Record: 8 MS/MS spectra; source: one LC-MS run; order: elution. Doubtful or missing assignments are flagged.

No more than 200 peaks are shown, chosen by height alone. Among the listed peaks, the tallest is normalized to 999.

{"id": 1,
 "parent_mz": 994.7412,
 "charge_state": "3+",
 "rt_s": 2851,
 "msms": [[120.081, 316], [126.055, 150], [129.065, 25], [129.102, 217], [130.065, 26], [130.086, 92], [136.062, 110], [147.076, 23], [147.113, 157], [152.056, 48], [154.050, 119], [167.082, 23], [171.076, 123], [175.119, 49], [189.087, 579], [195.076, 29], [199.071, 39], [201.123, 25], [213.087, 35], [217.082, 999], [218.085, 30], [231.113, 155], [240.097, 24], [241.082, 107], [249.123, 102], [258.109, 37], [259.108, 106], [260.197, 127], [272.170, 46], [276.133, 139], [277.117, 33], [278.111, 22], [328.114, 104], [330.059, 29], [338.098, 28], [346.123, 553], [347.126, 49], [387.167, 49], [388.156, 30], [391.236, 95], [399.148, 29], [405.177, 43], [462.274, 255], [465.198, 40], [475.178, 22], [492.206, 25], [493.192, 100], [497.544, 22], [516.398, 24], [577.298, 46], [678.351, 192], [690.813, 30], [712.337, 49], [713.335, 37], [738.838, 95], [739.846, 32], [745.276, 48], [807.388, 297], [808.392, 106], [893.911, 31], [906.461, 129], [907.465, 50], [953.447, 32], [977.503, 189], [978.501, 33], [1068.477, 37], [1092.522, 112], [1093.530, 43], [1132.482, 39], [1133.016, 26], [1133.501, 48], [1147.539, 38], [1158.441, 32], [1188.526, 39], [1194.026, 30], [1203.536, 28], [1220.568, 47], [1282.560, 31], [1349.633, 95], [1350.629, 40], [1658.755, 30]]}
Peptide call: SEEFQEDDTQS[Phospho]EKEQDAVETDAMIK - 0.75; SEEFQEDDT[Phospho]QSEKEQDAVETDAMIK - 0.25
The site of the modification is ambiguous.
Taxon: Mus musculus
Peak labels, assuming the first:
217.082: b2+
189.087: a2+
346.123: b3+
120.081: F immonium
807.388: y7+
462.274: y4+
129.102: y1-H2O+
678.351: y6+
977.503: y9+
147.113: y1+
276.133: internal FQ
906.461: y8+
260.197: y2+
1092.522: y10+
259.108: internal EF-H2O
808.392: y7+ isotope
328.114: b3-H2O+
249.123: internal EF-CO
493.192: b4+
391.236: y3+
1349.633: y12+
130.086: y1-NH3+
907.465: y8+ isotope
347.126: b3+ isotope
387.167: internal EFQ-H2O
1220.568: y11+
577.298: y5+
1093.530: y10+ isotope
405.177: internal EFQ
1350.629: y12+ isotope
465.198: a4+
1132.482: y20-H3PO4++
199.071: b2-H2O+
258.109: internal QE
277.117: internal EF
978.501: y9+ isotope
218.085: b2+ isotope
1203.536: y11-NH3+
240.097: internal QE-H2O
475.178: b4-H2O+

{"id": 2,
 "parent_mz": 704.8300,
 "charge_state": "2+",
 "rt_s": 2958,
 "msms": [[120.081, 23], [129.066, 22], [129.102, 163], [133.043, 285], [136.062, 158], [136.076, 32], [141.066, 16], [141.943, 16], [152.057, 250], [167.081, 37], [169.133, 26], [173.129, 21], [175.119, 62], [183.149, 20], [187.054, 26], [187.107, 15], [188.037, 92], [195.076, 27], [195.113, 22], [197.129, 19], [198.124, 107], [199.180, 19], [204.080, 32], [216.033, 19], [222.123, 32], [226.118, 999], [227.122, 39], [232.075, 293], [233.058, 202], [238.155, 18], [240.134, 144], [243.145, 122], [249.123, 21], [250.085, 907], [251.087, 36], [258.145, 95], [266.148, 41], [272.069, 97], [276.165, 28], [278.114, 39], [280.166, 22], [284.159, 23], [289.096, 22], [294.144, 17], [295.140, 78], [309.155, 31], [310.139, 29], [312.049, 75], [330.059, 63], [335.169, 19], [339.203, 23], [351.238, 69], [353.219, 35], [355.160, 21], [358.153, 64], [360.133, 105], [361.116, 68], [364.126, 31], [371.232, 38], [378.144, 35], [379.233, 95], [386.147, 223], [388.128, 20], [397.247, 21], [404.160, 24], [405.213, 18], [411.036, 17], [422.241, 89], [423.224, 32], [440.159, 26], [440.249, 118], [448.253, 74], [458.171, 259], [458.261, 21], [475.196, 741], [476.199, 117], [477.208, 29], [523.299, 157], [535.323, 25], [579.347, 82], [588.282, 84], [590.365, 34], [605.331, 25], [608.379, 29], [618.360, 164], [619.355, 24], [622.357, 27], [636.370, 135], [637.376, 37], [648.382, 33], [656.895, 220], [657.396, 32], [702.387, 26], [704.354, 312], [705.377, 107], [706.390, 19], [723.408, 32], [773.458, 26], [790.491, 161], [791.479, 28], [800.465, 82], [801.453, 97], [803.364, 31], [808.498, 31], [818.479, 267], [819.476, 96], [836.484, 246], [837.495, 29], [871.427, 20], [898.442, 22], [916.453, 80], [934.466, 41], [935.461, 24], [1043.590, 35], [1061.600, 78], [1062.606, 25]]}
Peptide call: EKIS[Phospho]PVSLPQC[Carbamidomethyl]A - 0.70; EKISPVS[Phospho]LPQC[Carbamidomethyl]A - 0.25
The site of the modification is ambiguous.
Taxon: Mus musculus
Peak labels, assuming the first:
250.085: y2+
475.196: y4+
232.075: y2-H2O+
133.043: C(cam) immonium
458.171: y4-NH3+
836.484: b8-H3PO4+
386.147: internal PQC[Carbamidomethyl]
240.134: b2-H2O+
636.370: b6-H3PO4+
440.249: b4-H3PO4+
476.199: y4+ isotope
360.133: y3-H2O+
258.145: b2+
588.282: y5+
916.453: b8-H2O+
1061.600: b10-H3PO4+
361.116: y3-NH3+
934.466: b8+
266.148: internal PVS-H2O
371.232: b3+
637.376: b6-H3PO4+ isotope
251.087: y2+ isotope
378.144: y3+
353.219: b3-H2O+
723.408: b7-H3PO4+
364.126: internal S[Phospho]PV
803.364: b7-H2O+
477.208: internal IS[Phospho]PV
837.495: b8-H3PO4+ isotope
622.357: internal PVSLPQ
1062.606: b10-H3PO4+ isotope
935.461: b8+ isotope
339.203: internal LPQ
284.159: internal PVS
397.247: internal PVSL
871.427: y8+

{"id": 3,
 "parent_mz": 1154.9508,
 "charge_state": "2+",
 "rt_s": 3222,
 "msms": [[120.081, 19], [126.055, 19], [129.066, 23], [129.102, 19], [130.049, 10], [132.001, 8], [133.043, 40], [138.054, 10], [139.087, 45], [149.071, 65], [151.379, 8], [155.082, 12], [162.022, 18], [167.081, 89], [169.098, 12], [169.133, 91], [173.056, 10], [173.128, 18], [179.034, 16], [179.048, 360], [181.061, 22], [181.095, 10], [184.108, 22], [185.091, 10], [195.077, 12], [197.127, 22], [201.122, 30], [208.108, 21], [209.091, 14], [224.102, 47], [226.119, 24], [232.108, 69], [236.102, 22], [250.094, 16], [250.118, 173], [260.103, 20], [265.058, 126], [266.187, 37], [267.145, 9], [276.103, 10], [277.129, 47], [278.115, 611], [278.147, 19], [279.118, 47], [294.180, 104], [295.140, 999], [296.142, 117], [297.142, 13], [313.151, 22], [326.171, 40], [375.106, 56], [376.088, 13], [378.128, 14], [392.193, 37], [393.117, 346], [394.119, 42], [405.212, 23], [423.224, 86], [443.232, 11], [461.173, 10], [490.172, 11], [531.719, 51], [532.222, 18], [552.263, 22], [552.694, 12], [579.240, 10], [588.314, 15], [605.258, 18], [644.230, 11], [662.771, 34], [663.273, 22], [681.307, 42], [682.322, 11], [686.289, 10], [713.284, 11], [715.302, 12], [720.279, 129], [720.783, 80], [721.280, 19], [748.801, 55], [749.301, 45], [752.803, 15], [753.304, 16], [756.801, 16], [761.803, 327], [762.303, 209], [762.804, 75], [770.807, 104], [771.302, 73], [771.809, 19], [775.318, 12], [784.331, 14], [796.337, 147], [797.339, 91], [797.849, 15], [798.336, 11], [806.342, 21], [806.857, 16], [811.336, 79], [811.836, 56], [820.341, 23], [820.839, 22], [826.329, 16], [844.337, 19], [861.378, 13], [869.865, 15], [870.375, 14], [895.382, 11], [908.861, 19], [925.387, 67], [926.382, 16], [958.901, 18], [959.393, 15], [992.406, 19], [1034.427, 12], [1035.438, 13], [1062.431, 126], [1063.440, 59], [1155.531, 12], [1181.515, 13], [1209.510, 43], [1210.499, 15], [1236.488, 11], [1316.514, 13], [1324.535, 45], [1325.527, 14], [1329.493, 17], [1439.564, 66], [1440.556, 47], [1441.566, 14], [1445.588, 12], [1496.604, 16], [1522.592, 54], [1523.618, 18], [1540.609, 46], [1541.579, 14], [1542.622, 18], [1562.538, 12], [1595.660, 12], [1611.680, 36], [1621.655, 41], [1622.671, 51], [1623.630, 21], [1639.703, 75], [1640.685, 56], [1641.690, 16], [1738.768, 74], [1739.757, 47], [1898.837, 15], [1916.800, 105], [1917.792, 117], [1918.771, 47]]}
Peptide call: S[Phospho]PQPPVEEEDEHFDDTVVC[Carbamidomethyl] - 0.90
Error: -0.4 ppm | Taxon: Mus musculus | Stretches of unproven order: S1-P2, P5-V6, D10-E11, H12-V17
Peak labels:
295.140: b3-H3PO4+
278.115: y2+
179.048: y1+
393.117: b3+
265.058: b2+
1062.431: y18-H2O++
296.142: b3-H3PO4+ isotope
1917.792: y16+ isotope
1916.800: y16+
294.180: internal PPV
169.133: internal PV-CO
167.081: b2-H3PO4+
423.224: internal PPVE
375.106: b3-H2O+
279.118: y2+ isotope
681.307: internal PPVEEE
394.119: b3+ isotope
326.171: internal PVE
133.043: C(cam) immonium
392.193: b4-H3PO4+
201.122: internal TV
226.119: internal PQ
552.263: internal PPVEE
197.127: internal PV
1623.630: y13+
120.081: F immonium
992.406: y8+
958.901: y16++
173.128: internal TV-CO
588.314: b6-H3PO4+
378.128: internal FDD
376.088: b3-NH3+
1236.488: y10+
490.172: b4+
686.289: b6+

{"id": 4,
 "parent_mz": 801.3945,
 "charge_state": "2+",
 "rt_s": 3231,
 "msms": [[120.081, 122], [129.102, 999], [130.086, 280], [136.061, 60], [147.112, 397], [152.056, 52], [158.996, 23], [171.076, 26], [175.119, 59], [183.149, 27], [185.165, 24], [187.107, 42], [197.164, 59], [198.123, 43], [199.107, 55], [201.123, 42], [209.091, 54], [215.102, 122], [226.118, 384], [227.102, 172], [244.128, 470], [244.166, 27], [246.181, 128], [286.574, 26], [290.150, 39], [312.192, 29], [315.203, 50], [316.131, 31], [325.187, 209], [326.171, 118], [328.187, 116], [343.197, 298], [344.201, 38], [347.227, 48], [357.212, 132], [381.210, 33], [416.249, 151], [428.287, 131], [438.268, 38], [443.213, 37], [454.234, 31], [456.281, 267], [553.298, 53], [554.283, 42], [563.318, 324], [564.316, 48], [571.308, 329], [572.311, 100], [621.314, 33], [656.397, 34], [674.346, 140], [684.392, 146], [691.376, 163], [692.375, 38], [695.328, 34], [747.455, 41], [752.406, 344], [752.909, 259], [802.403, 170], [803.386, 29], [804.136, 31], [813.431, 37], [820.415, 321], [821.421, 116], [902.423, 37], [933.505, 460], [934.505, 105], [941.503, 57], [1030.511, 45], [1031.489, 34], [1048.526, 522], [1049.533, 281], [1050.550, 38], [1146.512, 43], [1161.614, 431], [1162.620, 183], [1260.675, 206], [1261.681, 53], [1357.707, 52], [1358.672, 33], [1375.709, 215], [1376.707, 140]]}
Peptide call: KDVLDIEQFS[Phospho]TVK - 0.98
Error: -0.3 ppm | Stretches of unproven order: K1-D2, Q8-S10
Peak labels:
129.102: y1-H2O+
1048.526: y9-H3PO4+
244.128: b2+
933.505: y8-H3PO4+
1161.614: y10-H3PO4+
147.112: y1+
226.118: b2-H2O+
752.406: precursor-H3PO4++
571.308: b5+
563.318: y5-H3PO4+
820.415: y7-H3PO4+
343.197: b3+
1049.533: y9-H3PO4+ isotope
130.086: y1-NH3+
456.281: b4+
752.909: precursor-H3PO4++ isotope
1375.709: y12-H3PO4+
325.187: b3-H2O+
1260.675: y11-H3PO4+
1162.620: y10-H3PO4+ isotope
227.102: b2-NH3+
691.376: y6-H3PO4+
416.249: y4-H3PO4+
684.392: b6+
1376.707: y12-H3PO4+ isotope
428.287: a4+
246.181: y2+
120.081: F immonium
215.102: internal DV
326.171: b3-NH3+
328.187: internal DVL
821.421: y7-H3PO4+ isotope
934.505: y8-H3PO4+ isotope
572.311: b5+ isotope
553.298: b5-H2O+
1261.681: y11-H3PO4+ isotope
1357.707: b12-H3PO4+
315.203: a3+
564.316: y5-H3PO4+ isotope
347.227: y3+
1146.512: y9+
201.123: internal TV
187.107: internal DV-CO
554.283: b5-NH3+
692.375: y6-H3PO4+ isotope
438.268: b4-H2O+
344.201: b3+ isotope
813.431: b7+
443.213: internal DVLD
656.397: a6+
1031.489: y8+

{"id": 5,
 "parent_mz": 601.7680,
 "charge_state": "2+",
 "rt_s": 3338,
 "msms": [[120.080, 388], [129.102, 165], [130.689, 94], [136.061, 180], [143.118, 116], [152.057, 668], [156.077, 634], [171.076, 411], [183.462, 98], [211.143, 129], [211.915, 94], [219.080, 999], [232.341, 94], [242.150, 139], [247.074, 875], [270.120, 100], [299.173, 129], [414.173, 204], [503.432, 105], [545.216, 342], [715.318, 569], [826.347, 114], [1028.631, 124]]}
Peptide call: DMLQGIMGSNH - 0.99
Error: -0.4 ppm | Taxon: Mus musculus | Stretches of unproven order: D1-M2, L3-Q4, G5-I6, G8-S9
Peak labels:
219.080: a2+
247.074: b2+
156.077: y1+
715.318: y7+
545.216: y5+
414.173: y4+
242.150: internal LQ
299.173: internal LQG
826.347: y8-NH3+
270.120: y2+

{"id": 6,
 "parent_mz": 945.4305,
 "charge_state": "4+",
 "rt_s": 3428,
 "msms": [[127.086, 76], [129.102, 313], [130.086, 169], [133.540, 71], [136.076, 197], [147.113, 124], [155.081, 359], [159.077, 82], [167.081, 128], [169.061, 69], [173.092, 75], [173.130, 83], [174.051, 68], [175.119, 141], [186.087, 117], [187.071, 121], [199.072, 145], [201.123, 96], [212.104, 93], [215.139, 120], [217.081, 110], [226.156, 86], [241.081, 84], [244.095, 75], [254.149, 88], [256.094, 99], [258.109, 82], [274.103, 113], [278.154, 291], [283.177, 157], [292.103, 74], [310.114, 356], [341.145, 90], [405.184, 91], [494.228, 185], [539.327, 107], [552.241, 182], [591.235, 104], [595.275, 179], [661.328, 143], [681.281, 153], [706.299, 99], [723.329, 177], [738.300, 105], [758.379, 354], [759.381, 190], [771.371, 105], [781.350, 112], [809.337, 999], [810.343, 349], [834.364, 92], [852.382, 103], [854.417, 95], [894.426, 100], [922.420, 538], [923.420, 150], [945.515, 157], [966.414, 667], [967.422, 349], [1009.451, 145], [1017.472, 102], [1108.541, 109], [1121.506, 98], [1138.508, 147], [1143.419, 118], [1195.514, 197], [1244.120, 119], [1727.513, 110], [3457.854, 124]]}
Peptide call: GDHLEEGALSEGPGVELLRVDS[Phospho]TEEINEQTSEMK - 0.70; GDHLEEGALSEGPGVELLRVDST[Phospho]EEINEQTSEMK - 0.30
The site of the modification is ambiguous.
Taxon: Mus musculus
Peak labels, assuming the first:
809.337: b8+
966.414: y8+
922.420: b9+
155.081: internal GP
310.114: b3+
810.343: b8+ isotope
967.422: y8+ isotope
129.102: y1-H2O+
278.154: y2+
1195.514: b12+
494.228: y4+
552.241: b5+
595.275: y5+
723.329: y6+
130.086: y1-NH3+
681.281: b6+
923.420: b9+ isotope
1138.508: b11+
1009.451: b10+
199.072: internal SE-H2O
147.113: y1+
187.071: internal EG
274.103: internal SEG
781.350: a8+
217.081: internal SE
738.300: b7+
852.382: y7+
894.426: a9+
256.094: internal SEG-H2O
706.299: y6-NH3+
201.123: internal LS
212.104: b4++
834.364: y7-H2O+
405.184: b4-H2O+
341.145: b6++
254.149: internal PGV
159.077: internal EG-CO
258.109: internal EQ
127.086: internal GP-CO
292.103: b3-H2O+
169.061: internal EG-H2O

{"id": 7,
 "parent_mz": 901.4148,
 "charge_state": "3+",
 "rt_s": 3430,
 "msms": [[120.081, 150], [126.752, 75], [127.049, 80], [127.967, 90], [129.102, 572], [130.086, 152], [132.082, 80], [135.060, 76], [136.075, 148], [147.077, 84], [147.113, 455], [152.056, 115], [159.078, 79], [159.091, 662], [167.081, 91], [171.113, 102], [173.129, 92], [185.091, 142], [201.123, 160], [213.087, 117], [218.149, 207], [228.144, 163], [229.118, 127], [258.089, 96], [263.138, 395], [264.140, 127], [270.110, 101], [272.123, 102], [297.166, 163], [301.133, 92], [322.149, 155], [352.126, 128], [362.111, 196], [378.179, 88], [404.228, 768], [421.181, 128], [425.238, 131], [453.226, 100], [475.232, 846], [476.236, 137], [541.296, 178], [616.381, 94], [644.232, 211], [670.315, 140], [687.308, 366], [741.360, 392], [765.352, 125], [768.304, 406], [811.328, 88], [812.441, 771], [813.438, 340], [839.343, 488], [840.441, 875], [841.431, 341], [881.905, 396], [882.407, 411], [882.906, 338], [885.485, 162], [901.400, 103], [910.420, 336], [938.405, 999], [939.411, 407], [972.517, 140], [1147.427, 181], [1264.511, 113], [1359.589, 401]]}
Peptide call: RAS[Phospho]SSAQAVPPSSC[Carbamidomethyl]DFSPGDLVWAK picked at isotope +2 - 0.45; RASSS[Phospho]AQAVPPSSC[Carbamidomethyl]DFSPGDLVWAK picked at isotope +2 - 0.25; RASS[Phospho]SAQAVPPSSC[Carbamidomethyl]DFSPGDLVWAK picked at isotope +2 - 0.20
The site of the modification is ambiguous.
Taxon: Mus musculus
Peak labels, assuming the first:
938.405: b9+
840.441: b9-H3PO4+
404.228: y3+
159.091: W immonium
129.102: y1-H2O+
839.343: b8+
147.113: y1+
882.407: y16++ isotope
939.411: b9+ isotope
768.304: b7+
881.905: y16++
741.360: b8-H3PO4+
882.906: y16++ 2nd isotope
644.232: internal PPSSC[Carbamidomethyl]D
218.149: y2+
297.166: b3-H3PO4+
228.144: b2+
885.485: y8+
201.123: y2-NH3+
130.086: y1-NH3+
120.081: F immonium
185.091: internal PS
670.315: b7-H3PO4+
972.517: y9+
229.118: internal DL
272.123: internal PSS
171.113: internal AV
270.110: internal PGD
616.381: y5+
167.081: internal PS-H2O
159.078: internal SA

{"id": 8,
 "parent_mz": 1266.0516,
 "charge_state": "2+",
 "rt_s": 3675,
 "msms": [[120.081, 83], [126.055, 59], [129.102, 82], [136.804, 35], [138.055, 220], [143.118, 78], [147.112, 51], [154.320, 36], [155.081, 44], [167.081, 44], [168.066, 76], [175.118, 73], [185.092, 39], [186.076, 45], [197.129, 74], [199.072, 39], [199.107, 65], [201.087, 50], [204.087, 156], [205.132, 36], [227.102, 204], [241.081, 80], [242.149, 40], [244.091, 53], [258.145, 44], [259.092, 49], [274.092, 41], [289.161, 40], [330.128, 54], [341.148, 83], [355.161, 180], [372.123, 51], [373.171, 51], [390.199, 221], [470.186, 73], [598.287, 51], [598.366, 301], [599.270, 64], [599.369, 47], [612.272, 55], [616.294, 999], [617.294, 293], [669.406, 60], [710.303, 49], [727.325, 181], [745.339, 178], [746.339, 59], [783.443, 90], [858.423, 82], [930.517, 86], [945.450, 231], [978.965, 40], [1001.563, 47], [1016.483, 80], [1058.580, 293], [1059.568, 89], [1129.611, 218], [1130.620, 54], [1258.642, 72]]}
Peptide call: SSSDFTMLQEMEEASLEPENEK - 0.90
Error: +6.3 ppm | Taxon: Mus musculus | Stretches of unproven order: S1-E13, P18-E19, N20-E21
Peak labels:
616.294: y5+
617.294: y5+ isotope
945.450: y8+
390.199: y3+
227.102: internal EP
727.325: y6-H2O+
745.339: y6+
341.148: internal PEN
120.081: F immonium
858.423: y7+
129.102: y1-H2O+
1016.483: y9+
241.081: internal EE-H2O
470.186: internal EPEN
199.107: internal EP-CO
599.270: y5-NH3+
746.339: y6+ isotope
330.128: internal EEA
244.091: b3-H2O+
373.171: y3-NH3+
598.287: y5-H2O+
147.112: y1+
201.087: internal EA
259.092: internal EE
258.145: y2-H2O+
242.149: internal LQ

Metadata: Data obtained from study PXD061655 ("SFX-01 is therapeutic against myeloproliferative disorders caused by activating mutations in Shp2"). The sample material stems from Mus musculus. The study tests whether the sulforaphane complex SFX-01 inhibits hyperactive Shp2 in a Ptpn11 D61G mouse model of Noonan syndrome. For phosphoproteomics, CD11b+ myeloid bone marrow cells from wild-type or Ptpn11 D61G heterozygous mice were treated with PBS or 10 µM SFX-01 for 2 h, and their phosphopeptides were profiled. CD11b+ bone marrow cells lysed in 8 M urea with phosphatase inhibitors; 110 µg protein trypsin-digested; desalting and TiO2 phosphopeptide enrichment on AssayMAP Bravo; nanoLC (60 min gradient) on Q Exactive Plus, data-dependent top15. Recorded for this sample: material: CD11b+ myeloid bone marrow cells; genotype: Ptpn11 D61G heterozygous; time: 2 h; medium: serum-free medium; extract: TiO2-enriched phosphopeptides. Enzyme: trypsin.